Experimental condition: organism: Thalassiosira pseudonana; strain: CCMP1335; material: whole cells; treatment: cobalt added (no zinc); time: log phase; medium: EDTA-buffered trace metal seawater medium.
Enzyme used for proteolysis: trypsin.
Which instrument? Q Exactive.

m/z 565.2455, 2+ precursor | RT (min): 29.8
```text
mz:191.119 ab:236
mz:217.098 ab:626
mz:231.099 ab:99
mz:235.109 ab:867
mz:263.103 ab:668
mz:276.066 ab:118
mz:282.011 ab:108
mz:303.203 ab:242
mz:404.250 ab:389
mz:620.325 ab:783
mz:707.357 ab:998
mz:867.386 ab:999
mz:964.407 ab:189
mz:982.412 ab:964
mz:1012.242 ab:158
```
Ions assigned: 231.099 -> internal ET; 235.109 -> a(2); 263.103 -> b(2); 276.066 -> internal DC(cam); 303.203 -> y(3); 404.250 -> y(4); 620.325 -> y(6); 707.357 -> y(7); 867.386 -> y(8); 964.407 -> y(9)-H2O; 982.412 -> y(9)
Proposed peptide: FDC(cam)SSETGVK [very high, 99%]
Error: +0.6 ppm
Backbone bonds with an ion: 6 of 9
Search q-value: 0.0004
Protein match: Chalcone isomerase domain-containing protein (THAPSDRAFT_1254, B8BQE2)
Position in protein: 160-169
Neutral mass: 1128.476 Da
Residues whose order the peaks leave open: S5-E6, G8-K10